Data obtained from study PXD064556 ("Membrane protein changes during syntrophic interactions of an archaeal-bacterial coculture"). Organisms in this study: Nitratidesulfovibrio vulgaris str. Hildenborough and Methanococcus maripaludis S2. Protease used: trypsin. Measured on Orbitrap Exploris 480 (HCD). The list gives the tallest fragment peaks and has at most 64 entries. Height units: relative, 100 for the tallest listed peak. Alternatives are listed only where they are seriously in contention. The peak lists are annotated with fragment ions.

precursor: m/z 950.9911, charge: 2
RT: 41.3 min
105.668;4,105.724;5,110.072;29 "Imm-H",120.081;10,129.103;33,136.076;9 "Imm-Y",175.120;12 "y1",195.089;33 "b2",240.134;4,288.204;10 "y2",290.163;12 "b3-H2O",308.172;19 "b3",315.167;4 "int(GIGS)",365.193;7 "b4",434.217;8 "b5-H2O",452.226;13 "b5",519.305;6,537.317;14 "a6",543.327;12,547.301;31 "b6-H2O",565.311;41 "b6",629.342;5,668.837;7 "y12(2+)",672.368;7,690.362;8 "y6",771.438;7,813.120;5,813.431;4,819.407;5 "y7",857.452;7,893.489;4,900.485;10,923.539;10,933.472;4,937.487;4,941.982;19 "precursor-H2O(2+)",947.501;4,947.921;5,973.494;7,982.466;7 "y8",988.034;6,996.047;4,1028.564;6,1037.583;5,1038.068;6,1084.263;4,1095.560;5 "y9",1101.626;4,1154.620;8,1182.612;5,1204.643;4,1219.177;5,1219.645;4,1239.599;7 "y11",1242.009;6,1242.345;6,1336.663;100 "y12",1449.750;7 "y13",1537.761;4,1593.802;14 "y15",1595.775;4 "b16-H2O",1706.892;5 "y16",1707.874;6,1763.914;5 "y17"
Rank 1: HGIGSLPGSLYEAAMELR, probability 99%
Intensity explained: 65% | Bond coverage: 13 of 17 | Protein: Glutamine synthetase, type I (glnA, Q725N2) | Residues: 386-403 | Taxon: Nitratidesulfovibrio vulgaris | Neutral mass: 1899.968 Da